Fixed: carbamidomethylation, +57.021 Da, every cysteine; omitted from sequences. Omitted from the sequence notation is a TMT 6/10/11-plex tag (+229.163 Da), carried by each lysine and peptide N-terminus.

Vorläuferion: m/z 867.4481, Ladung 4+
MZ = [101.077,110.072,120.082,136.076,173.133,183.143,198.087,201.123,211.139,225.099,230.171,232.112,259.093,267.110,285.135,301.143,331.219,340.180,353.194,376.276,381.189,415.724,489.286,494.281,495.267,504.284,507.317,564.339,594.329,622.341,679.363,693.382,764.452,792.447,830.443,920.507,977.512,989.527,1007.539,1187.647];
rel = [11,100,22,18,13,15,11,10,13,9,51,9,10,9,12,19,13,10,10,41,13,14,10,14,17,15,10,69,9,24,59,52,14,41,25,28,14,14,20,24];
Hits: {"TYQGLQSLEEVCVYHSGVPIFHEGMK": "firm, 99%"}
Chemical formula: C150[13C]8H242N36[15N]2O45S2
Error: +4.8 ppm
Bond coverage: 14 of 25
Precursor neutral mass: 3465.763 Da
Order not shown by the fragments: L8-V18, P19-I20
Explained peaks: 110.07 is H immonium; 120.08 is F immonium; 136.08 is Y immonium; 201.12 is internal SL; 225.10 is internal HS; 230.17 is intact tag; 259.09 is internal EE; 267.11 is internal HE; 285.14 is internal FH; 331.22 is b(1); 376.28 is y(1); 381.19 is internal HSGV; 415.72 is y(5)^2; 494.28 is b(2); 507.32 is y(2); 564.34 is y(3); 594.33 is y(8)^2; 622.34 is b(3); 679.36 is b(4); 693.38 is y(4); 764.45 is a(5); 792.45 is b(5); 830.44 is y(5); 920.51 is b(6); 977.51 is y(6); 989.53 is b(7)-H2O; 1007.54 is b(7); 1187.65 is y(8)

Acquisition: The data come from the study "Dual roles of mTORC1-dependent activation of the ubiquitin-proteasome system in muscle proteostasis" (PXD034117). organism=Mus musculus. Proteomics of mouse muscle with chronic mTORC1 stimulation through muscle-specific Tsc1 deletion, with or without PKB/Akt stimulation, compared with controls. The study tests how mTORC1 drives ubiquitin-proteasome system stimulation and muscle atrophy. Sample conditions: material: skeletal muscle. Digestion enzyme: trypsin. Run on Q Exactive HF.